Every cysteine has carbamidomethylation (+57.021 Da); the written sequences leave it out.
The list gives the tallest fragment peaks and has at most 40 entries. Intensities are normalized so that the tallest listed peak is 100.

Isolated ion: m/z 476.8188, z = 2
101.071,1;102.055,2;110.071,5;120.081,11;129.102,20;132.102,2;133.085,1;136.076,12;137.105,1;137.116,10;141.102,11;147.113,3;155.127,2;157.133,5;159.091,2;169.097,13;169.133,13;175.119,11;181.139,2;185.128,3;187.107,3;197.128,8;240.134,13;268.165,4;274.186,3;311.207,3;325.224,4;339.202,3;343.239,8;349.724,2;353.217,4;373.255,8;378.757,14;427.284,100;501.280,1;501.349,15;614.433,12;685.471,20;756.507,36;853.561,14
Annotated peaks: 141.102 internal-PA-CO; 157.133 internal-AL-CO; 169.097 internal-PA; 169.133 a2; 175.119 y1; 185.128 internal-AL; 197.128 b2; 240.134 internal-PAA; 268.165 b3; 274.186 y2; 311.207 a4; 339.202 b4; 343.239 y6++; 353.217 internal-PAAL; 373.255 y3; 378.757 y7++; 427.284 y8++; 501.349 y4; 614.433 y5; 685.471 y6; 756.507 y7; 853.561 y8
Putative peptide: VPAALKVVR
Match probability: 99%
Modifications: none | Formula: C44H81N13O10 | Monoisotopic mass: 951.6229 Da | Error: +0.1 ppm | Bond coverage: 8 of 8 | Order not fixed by the main ion series: none

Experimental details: The sample was prepared from Homo sapiens. Sample conditions: material: cell lysate; method: SILAC, Q Exactive; silac pair: MCF-10A vs MCF-7. Fragmentation used: HCD.